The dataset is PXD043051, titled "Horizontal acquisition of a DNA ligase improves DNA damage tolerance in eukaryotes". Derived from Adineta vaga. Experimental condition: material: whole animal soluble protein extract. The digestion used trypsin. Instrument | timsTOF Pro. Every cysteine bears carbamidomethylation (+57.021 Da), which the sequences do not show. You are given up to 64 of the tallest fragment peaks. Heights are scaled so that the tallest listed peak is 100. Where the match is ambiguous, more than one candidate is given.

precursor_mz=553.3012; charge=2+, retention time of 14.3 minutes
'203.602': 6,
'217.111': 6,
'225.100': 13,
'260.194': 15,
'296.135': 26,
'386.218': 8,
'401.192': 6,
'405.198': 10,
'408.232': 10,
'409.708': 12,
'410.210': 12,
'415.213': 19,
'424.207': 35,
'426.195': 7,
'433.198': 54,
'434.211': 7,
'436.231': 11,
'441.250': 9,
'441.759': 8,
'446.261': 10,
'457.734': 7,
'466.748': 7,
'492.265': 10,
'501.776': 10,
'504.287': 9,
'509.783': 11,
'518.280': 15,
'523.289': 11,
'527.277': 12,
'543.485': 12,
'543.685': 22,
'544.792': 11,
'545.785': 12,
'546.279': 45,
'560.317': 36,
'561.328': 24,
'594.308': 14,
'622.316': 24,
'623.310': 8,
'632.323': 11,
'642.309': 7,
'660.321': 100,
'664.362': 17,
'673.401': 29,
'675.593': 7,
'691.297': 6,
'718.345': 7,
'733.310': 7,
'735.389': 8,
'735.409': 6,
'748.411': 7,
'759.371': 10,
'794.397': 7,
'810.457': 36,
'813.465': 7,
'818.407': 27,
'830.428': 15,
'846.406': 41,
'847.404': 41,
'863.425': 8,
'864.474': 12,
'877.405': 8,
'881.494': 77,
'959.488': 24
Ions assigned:
225.10  b2
260.19  y2
296.14  b3
405.20  a4
433.20  b4
436.23  internal AHIN
441.25  y7^2
509.78  y8^2
518.28  a5
544.79  p-NH3^2
546.28  b5
560.32  y4
632.32  a6
642.31  b6-H2O
660.32  b6
673.40  y5
810.46  y6
818.41  a7
846.41  b7
847.40  b7 isotope
864.47  y7-NH3
881.49  y7
959.49  b8
Candidates, best first:
1. SHAHINWLK, 99%
PTMs: none; Molecular formula: C51H76N16O12; Theoretical neutral mass: 1104.5829 Da; Mass error: +4.5 ppm; Matched intensity: 59%; Neutral mass: 1104.588 Da